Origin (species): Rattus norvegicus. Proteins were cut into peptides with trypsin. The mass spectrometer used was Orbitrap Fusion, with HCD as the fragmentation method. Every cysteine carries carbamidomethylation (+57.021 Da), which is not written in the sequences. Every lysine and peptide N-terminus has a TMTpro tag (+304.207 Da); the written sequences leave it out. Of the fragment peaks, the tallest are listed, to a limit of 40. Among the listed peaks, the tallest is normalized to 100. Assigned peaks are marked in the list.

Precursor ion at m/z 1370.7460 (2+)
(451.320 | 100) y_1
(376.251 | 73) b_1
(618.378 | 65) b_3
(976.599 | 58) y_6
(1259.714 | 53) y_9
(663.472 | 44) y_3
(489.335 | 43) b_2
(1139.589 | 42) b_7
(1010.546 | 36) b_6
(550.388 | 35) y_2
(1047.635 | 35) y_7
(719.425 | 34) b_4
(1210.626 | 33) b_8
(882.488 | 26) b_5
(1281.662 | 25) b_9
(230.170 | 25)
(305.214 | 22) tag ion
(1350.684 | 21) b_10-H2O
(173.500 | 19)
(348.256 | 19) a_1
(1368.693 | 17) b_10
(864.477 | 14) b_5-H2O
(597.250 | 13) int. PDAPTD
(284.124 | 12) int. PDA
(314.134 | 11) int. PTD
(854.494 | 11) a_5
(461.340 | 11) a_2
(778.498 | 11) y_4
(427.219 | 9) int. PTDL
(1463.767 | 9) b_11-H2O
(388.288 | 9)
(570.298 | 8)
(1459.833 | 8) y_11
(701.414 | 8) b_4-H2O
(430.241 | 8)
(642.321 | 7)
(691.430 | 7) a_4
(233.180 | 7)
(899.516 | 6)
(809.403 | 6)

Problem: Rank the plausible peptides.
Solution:
#1 AIETYQEAASLPDAPTDLVK	firm, 99%

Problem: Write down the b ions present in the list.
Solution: b1, b2, b3, b4, b5, b6, b7, b8, b9 and b10.

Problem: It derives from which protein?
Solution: Aspartate-beta-hydroxylase (Asph, A0ABK0M848), residues 395 to 414 (shared; other genes: 1).

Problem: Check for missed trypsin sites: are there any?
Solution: None present.